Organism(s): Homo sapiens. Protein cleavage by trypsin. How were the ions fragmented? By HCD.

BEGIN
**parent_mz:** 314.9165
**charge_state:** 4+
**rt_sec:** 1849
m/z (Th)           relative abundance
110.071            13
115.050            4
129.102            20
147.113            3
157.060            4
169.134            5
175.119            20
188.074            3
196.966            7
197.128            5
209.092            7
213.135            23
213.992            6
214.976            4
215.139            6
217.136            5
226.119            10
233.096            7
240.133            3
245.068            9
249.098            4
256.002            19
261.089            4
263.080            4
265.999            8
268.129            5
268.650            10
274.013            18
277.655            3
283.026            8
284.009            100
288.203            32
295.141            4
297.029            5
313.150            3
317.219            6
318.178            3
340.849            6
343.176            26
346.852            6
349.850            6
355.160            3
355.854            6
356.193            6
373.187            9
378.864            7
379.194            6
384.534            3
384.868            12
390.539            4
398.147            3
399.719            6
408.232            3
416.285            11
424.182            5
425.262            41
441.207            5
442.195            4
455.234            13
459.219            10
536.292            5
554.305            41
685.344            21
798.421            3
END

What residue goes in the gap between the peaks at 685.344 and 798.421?
That is a gap of 113.077, so it matches leucine or isoleucine (L/I) (residue mass 113.084).

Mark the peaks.
ion	m/z
y1 +R	175.119
y2 +I	288.203
y3 +H	425.262
y3 2+	213.135
y4 +E	554.305
y4 2+	277.655
y5 +M	685.344
y5 2+	343.176
y6 +I	798.421
y6 2+	399.719
y9 3+ +NKE	390.539
b4	459.219
y3-NH3	408.232
y4-H2O	536.292
y4-H2O 2+	268.650
y7-H2O 2+	455.234
b3-NH3	313.150
b4-H2O	441.207
b4-NH3	442.195
ME-CO internal	233.096
ME internal	261.089
MEH internal	398.147
imm. H	110.071

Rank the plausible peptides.
#1 SNKEIMEHIR: 99%